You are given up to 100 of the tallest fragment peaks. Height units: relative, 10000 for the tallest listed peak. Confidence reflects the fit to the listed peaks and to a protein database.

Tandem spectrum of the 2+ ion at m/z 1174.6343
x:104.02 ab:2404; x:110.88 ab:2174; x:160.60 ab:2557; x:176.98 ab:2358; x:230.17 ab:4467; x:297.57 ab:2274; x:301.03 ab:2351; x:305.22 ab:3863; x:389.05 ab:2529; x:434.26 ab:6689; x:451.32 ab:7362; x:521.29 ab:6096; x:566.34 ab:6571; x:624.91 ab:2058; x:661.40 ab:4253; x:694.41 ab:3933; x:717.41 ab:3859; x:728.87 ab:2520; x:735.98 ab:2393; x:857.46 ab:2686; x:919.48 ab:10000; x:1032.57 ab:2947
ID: (tmtpro)-ESPVSDLTSTGLYQDK(tmtpro)
How sure: 0.99
PTMs: a TMTpro tag on the N-terminus and a TMTpro tag on K16 | Molecular formula: C90[13C]14H168N20[15N]4O36 | Bonds covered: 9 of 15 | Protein: Microtubule-associated protein 1B (Map1b, P14873) | Residues: 1437-1452 | Measured neutral mass: 2347.254 Da
Fragment annotation:
451.32 y1
566.34 y2
694.41 y3
857.46 y4
434.26 b1
521.29 b2
717.41 b4
919.48 b6
1032.57 b7
305.22 intact tag

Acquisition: This one is from Mus musculus. Experimental condition: material: medial prefrontal cortex. Digestion was done with trypsin. Mass spectrometer used: Orbitrap Fusion Lumos.